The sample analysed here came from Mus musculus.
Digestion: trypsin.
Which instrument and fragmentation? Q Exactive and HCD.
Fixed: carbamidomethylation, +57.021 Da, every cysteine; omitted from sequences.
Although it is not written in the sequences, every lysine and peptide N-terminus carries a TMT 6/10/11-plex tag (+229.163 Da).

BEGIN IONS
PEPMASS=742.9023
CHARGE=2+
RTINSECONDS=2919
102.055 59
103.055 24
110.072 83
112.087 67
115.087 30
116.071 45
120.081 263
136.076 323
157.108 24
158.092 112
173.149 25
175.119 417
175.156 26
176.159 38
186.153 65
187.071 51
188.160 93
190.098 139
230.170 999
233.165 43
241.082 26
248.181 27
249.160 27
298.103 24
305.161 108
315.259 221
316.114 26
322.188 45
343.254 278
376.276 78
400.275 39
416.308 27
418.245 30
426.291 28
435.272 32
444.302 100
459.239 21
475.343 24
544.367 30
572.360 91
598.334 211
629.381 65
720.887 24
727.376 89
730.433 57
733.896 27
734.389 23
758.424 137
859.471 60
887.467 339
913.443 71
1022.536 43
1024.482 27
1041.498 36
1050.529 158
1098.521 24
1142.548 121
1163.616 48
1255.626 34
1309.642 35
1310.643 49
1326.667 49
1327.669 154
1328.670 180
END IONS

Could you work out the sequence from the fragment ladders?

From precursor m/z 742.9023 and charge 2+, the neutral mass comes to 1483.790 Da.

Reading the y ions from the C-terminus, with water plus a proton (19.018) as the start:
y1 175.119: +156.101 = R
y2 322.188: +147.069 = F
y3 435.272: +113.084 = L/I
y4 598.334: +163.062 = Y
y5 727.376: +129.042 = E
y 913.443: +186.067 = a gap that may be W, or A + D, or E + G (this step gives no order)
y 1041.498: +128.055 = Q
y 1142.548: +101.050 = T
Remaining mass between the last y ion and MH+: 342.25 = L/I with the terminal +229.16

The b series goes from the N-terminus, and its starting value is a proton (1.007):
b1 343.254: +342.247 = L/I with the terminal +229.16
b2 444.302: +101.048 = T
b3 572.360: +128.058 = Q
b4 629.381: +57.021 = G
b5 758.424: +129.043 = E
b6 887.467: +129.043 = E
b7 1050.529: +163.062 = Y
b8 1163.616: +113.087 = L/I
The whole peptide (MH+ - H2O) lies 303.17 above the last b ion, matching a gap that may be F + R (this step gives no order)

The peptide that matches is LTQGEEYLFR, with a calculated mass of 1483.787 Da. The ladders do not distinguish L from I.

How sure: very strong, 99%
Explained peaks:
cleaved tag	230.170
y1	175.119
b6	887.467
imm(Y)	136.076
b1	343.254
imm(F)	120.081
a1	315.259
y4	598.334
b7	1050.529
b5	758.424
y9	1142.548
y1-NH3	158.092
y2-NH3	305.161
b2	444.302
b3	572.360
y5	727.376
y7	913.443
imm(R-NH3)	112.087
b4	629.381
a6	859.471
imm(E)	102.055
a5	730.433
internal-GE	187.071
b8	1163.616
y2	322.188
a7	1022.536
y8	1041.498
y3	435.272
a3	544.367
y3-NH3	418.245
b2-H2O	426.291
a2	416.308
p-H2O(2+)	733.896
y8-NH3	1024.482
internal-GEE	316.114
internal-GEE-H2O	298.103
y1-H2O	157.108
p-NH3(2+)	734.389